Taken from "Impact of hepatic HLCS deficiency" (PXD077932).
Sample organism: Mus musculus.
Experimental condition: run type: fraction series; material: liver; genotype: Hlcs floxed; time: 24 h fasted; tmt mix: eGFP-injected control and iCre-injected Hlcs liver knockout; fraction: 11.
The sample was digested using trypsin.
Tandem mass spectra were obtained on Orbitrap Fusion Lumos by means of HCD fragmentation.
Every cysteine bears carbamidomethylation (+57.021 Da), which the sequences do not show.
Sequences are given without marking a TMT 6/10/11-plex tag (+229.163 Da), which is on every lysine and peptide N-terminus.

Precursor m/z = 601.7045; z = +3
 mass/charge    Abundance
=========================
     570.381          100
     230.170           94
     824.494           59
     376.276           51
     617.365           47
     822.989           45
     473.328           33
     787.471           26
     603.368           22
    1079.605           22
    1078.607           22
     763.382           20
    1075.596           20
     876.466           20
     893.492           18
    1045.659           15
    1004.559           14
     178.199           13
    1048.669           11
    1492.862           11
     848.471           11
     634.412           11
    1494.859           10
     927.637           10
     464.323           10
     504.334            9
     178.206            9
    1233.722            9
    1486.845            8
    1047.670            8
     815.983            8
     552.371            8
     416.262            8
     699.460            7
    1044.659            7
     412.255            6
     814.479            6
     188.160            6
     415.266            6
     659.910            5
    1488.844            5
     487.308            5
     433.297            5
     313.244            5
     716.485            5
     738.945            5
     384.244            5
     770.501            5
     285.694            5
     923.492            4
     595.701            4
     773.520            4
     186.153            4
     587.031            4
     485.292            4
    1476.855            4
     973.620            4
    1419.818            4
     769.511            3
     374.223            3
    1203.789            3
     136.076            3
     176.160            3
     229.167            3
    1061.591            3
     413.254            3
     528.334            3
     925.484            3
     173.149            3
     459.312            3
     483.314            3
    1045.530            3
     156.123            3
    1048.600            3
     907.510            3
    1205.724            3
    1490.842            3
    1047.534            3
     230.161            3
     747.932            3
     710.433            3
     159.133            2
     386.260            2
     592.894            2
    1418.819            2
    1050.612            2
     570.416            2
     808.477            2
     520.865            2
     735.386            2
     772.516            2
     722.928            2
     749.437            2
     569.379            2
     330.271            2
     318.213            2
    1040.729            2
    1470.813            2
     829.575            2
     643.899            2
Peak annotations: 376.276: y1 | 473.328: y2 | 570.381: y3 | 285.694: y3++ | 927.637: y4 | 464.323: y4++ | 1040.729: y5 | 520.865: y5++ | 1203.789: y6 | 659.910: y7++ | 710.433: y8++ | 738.945: y9++ | 384.244: b2 | 485.292: b3 | 763.382: b5 | 876.466: b6 | 1233.722: b7 | 617.365: b7++ | 552.371: y3-H2O | 735.386: a5 | 848.471: a6 | 1205.724: a7 | 595.701: precursor-H2O+++ | 634.412: int(YLK) | 749.437: int(DYLK) | 136.076: immonium Y | 230.170: tag ion
Candidates, best first:
1) PGTDYLKPPK [very strong, 99%]
Molecular formula: C76[13C]12H142N15[15N]3O21 | Calculated monoisotopic mass: 1802.0911 Da | Precursor mass error: +0.3 ppm | Explained intensity: 47% | Bonds covered: 9 of 9 | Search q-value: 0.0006 | Protein: Arginase-1 (Arg1, Q61176) | Position in protein: 314-323 | Taxon: Mus musculus | Neutral mass: 1802.092 Da | Stretches of unproven order: none